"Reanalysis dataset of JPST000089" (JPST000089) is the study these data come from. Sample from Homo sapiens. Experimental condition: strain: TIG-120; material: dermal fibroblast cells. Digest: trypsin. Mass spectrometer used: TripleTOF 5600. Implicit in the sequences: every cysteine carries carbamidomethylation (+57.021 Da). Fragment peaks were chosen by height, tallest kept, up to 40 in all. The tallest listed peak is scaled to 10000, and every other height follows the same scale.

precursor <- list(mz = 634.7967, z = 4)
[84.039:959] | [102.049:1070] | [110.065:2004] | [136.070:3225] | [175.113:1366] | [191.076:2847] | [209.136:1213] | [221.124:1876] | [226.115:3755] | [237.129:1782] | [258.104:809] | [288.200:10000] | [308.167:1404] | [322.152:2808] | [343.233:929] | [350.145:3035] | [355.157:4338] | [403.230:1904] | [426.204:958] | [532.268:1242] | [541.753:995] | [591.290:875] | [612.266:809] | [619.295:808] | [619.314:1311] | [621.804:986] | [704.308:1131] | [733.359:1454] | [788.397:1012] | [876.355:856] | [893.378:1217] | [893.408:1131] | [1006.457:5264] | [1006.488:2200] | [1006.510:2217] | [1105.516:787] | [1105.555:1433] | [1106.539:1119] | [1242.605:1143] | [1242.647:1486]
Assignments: y2 288.200, y3 403.230, y4 532.268, y5 619.314, y6 733.359, y7 893.378, y8 1006.457, y9 1105.516, y10 1242.605, y10++ 621.804, y13++ 788.397, b2 350.145, b5 704.308, y7-NH3 876.355, b15-H2O++ 893.408, a2 322.152, int(PQEAGE) 612.266
Proposed peptide: YWPQEAGEYAVHVLCNSEDIR
Probability correct: 0.99
Molecular formula: C112H162N30O36S; Precursor error: +3.5 ppm; Backbone bonds with an ion: 12 of 20; Species: Homo sapiens